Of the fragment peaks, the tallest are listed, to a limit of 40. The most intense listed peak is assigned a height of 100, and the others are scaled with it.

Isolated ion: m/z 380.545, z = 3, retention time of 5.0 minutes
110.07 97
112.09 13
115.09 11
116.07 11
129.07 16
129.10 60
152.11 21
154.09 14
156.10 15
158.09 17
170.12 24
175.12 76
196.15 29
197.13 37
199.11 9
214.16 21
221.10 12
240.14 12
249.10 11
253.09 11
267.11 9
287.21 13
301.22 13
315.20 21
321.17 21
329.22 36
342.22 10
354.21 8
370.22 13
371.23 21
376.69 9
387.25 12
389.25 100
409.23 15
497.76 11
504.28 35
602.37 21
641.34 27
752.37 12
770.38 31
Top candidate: KQIEHDK[hydroxyisobutyryl]R (prob. 0.90)
Molecular formula: C48H82N16O16 | Theoretical neutral mass: 1138.6095 Da | Intensity explained: 52% | Precursor neutral mass: 1138.613 Da | Stretches of unproven order: K1-I3
Fragment matches: 175.12 [y1]; 389.25 [y2]; 504.28 [y3]; 641.34 [y4]; 321.17 [y4 2+]; 770.38 [y5]; 158.09 [y1-NH3]; 752.37 [y5-H2O]; 376.69 [y5-H2O 2+]; 497.76 [y7-NH3 2+]; 240.14 [b2-NH3]; 249.10 [int. EH-H2O]; 253.09 [int. HD]; 267.11 [int. EH]; 110.07 [imm. H]; 112.09 [imm. R-NH3]

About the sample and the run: The sample comes from Mus musculus. The study examines how lactate accumulating during the ischemia stage of ischemic stroke affects brain injury through protein lysine lactylation. Label-free proteome and lactylproteome profiling compared mouse ischemic cortex from sham mice, mice after 6 h ischemia, and mice after 1.5 h ischemia plus 24 h reperfusion, with three replicates per group. The peptides result from digestion with trypsin. Instrument = Q Exactive Plus; fragmentation = HCD.